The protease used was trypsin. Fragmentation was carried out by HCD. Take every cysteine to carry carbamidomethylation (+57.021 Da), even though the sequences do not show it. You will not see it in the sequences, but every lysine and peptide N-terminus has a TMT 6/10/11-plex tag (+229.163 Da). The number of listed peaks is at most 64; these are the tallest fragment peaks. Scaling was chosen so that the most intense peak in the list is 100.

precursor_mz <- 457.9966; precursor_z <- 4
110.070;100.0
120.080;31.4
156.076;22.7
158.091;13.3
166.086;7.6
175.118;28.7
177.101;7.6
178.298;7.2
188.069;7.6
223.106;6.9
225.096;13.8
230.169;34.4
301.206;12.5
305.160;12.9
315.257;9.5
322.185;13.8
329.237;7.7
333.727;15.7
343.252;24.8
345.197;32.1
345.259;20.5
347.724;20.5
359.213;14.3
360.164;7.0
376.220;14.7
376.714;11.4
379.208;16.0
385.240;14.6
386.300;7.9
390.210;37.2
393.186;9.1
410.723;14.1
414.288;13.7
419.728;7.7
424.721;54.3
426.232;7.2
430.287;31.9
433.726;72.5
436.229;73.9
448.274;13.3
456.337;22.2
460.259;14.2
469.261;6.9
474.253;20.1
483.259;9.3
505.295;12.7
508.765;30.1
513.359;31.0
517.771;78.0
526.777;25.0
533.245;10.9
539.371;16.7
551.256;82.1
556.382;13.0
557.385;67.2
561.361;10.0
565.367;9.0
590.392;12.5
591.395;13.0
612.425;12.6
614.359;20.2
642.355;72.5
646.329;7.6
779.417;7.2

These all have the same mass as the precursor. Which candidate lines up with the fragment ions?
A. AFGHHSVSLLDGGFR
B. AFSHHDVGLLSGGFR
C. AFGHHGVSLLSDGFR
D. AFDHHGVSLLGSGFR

The peptide is AFGHHSVSLLDGGFR (A).

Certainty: very high, 99%
Assignments: 175.118 is y1 | 322.185 is y2 | 379.208 is y3 | 436.229 is y4 | 551.256 is y5 | 301.206 is b1 | 448.274 is b2 | 505.295 is b3 | 642.355 is b4 | 779.417 is b5 | 390.210 is b5++ | 433.726 is b6++ | 483.259 is b7++ | 526.777 is b8++ | 158.091 is y1-NH3 | 305.160 is y2-NH3 | 533.245 is y5-H2O | 646.329 is y6-H2O | 424.721 is b6-H2O++ | 474.253 is b7-H2O++ | 517.771 is b8-H2O++ | 614.359 is a4 | 225.096 is internal HS | 110.070 is immonium H | 120.080 is immonium F | 230.169 is whole tag